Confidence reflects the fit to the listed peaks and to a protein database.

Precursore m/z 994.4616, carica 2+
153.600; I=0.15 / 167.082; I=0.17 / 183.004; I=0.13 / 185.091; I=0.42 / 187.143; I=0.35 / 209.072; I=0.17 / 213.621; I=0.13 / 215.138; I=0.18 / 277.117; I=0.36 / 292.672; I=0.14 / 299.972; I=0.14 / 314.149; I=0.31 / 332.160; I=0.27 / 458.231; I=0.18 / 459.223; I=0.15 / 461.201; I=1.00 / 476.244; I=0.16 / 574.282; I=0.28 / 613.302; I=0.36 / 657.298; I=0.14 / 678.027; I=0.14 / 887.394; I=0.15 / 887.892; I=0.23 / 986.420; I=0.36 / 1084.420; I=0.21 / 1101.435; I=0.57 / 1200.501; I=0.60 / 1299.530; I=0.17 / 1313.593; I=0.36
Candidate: LTPSFEIVDDEEHQSNK, probable, 90%
Chemical formula: C85H130N22O33; Calculated monoisotopic mass: 1986.9171 Da; Share of listed intensity explained: 85%; Bond coverage: 7 of 16; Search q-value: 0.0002; From protein: DNA gyrase subunit B (gyrB, A0A0K2G792); Organism: Nitrospira moscoviensis; Neutral mass: 1986.909 Da; Stretches of unproven order: L1-T2, P3-E6, D10-E12, Q14-K17
Peak identities: 167.082: internal PS-H2O; 185.091: internal PS; 187.143: a2; 215.138: b2; 277.117: internal FE; 314.149: internal PSF-H2O; 332.160: internal PSF; 458.231: y4-H2O; 459.223: y4-NH3; 461.201: internal PSFE; 476.244: y4; 574.282: internal PSFEI; 613.302: y5; 657.298: y11²⁺; 887.394: y15²⁺; 887.892: y15²⁺+i; 986.420: y8; 1084.420: y9-NH3; 1101.435: y9; 1200.501: y10; 1313.593: y11

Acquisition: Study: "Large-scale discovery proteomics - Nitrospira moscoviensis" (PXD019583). Organism of origin: Nitrospira moscoviensis. Conditions of this sample: run type: fraction series; strain: M-1; genome: NZ_CP011801.1; material: cells; medium: NOB mineral salts medium with nitrite; setting: membrane bioreactor, steady state; extract: soluble protein fraction, high pH reversed-phase fractionated; fraction: high pH fraction 2. The proteins underwent trypsin digestion. Run on Q Exactive.